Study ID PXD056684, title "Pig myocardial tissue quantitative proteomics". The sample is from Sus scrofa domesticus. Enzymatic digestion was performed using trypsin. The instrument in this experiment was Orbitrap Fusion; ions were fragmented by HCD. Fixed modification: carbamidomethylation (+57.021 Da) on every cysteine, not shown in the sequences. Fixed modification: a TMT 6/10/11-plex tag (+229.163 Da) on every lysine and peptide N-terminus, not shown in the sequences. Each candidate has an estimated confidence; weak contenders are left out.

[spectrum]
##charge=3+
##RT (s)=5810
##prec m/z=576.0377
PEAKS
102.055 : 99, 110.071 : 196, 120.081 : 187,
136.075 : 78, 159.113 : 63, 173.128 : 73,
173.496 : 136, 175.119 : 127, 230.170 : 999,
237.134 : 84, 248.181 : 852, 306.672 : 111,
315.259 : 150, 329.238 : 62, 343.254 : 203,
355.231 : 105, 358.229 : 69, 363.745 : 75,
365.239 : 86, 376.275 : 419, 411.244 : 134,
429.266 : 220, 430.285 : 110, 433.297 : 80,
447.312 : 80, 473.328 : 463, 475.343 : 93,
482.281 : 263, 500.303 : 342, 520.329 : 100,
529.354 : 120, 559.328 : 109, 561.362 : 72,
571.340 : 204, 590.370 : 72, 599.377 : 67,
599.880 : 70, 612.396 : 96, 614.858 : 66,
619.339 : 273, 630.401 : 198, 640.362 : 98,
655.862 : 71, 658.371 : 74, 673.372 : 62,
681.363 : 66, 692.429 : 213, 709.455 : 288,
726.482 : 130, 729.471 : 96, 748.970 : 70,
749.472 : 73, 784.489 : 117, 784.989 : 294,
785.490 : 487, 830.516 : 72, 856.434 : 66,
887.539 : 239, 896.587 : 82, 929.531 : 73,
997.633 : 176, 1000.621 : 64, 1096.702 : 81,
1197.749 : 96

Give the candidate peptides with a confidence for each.
LSVTVTGIPRPK - very high

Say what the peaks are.
376.275 y1 +K, 473.328 y2 +P, 726.482 y4 +PR, 363.745 y4^2, 896.587 y6 +GI, 997.633 y7 +T, 1096.702 y8 +V, 1197.749 y9 +T, 599.377 y9^2, 692.429 y11^2 +SV, 343.254 b1 +L, 430.285 b2 +S, 529.354 b3 +V, 630.401 b4 +T, 729.471 b5 +V, 830.516 b6 +T, 887.539 b7 +G, 1000.621 b8 +I, 709.455 y4-NH3, 355.231 y4-NH3^2, 590.370 y9-H2O^2, 612.396 b4-H2O, 315.259 a1, 230.170 tag ion, 599.880 y9^2 isotope

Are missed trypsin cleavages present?
Missed sites: 0.

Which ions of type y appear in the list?
y1, y2, y4, y6, y7, y8, y9 and y11.

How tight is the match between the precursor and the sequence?
The deviation from the calculated m/z of 576.0379 is -0.3 ppm.

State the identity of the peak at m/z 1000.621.
m/z 1000.621 is due to b8, that is, the first 8 residues (LSVTVTGI), charge 1+.